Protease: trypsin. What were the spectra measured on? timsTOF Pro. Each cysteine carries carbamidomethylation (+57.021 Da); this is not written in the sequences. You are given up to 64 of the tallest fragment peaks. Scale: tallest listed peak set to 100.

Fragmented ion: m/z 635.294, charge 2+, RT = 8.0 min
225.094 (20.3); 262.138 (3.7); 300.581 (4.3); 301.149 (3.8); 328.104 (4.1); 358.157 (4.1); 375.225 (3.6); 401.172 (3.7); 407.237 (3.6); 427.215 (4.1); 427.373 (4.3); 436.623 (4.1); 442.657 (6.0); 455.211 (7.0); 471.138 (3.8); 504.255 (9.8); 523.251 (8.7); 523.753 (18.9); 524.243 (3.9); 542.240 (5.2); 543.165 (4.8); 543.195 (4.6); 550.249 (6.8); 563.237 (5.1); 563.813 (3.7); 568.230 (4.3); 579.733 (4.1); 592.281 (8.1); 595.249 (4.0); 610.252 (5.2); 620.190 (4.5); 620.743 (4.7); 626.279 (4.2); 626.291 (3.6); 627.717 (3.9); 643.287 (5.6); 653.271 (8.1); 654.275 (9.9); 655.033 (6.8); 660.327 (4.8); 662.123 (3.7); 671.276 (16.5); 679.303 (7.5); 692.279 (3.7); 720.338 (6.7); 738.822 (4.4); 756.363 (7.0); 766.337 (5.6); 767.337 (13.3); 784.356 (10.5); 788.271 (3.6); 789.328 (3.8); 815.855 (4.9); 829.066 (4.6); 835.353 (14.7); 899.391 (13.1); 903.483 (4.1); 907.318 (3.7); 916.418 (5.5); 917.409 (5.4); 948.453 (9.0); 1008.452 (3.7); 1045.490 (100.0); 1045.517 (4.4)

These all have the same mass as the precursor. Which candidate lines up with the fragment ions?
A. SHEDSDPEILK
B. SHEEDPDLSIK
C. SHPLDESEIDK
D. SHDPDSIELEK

Which one? C, SHPLDESEIDK. b and y ion matches: 3 for A, 3 for B, 11 for C and 3 for D.

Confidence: 99%
Peak identities:
ion	m/z
b2	225.094
y2	262.138
y3	375.225
y9 2+	523.251
precursor-H2O 2+	626.291
b6	679.303
y6	720.338
b7	766.337
y7	835.353
y8	948.453
b9	1008.452
y9	1045.517